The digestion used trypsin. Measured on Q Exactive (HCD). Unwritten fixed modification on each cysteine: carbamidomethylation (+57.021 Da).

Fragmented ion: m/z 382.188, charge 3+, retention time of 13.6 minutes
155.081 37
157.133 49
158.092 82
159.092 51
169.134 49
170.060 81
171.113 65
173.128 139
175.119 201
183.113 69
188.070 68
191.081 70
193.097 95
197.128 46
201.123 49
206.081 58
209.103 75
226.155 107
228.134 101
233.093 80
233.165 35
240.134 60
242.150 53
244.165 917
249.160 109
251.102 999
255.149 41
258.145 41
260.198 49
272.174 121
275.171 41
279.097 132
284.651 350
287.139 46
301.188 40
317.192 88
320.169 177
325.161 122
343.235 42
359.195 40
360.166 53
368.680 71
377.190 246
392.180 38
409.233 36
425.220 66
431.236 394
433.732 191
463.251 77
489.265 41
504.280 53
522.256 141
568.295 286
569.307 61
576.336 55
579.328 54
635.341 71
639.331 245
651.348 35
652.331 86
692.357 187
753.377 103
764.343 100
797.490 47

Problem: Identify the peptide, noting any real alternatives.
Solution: DYLNAHNAAR (confidence 99%)

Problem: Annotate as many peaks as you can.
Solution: 251.10 (a2), 431.24 (y4), 284.65 (y5++), 568.30 (y5), 377.19 (y7++), 639.33 (y6), 175.12 (y1), 433.73 (y8++), 320.17 (y6++), 279.10 (b2), 753.38 (y7), 228.13 (int LN), 317.19 (y3), 158.09 (y1-NH3), 209.10 (int AH), 368.68 (y7-NH3++), 425.22 (y8-NH3++), 392.18 (b3)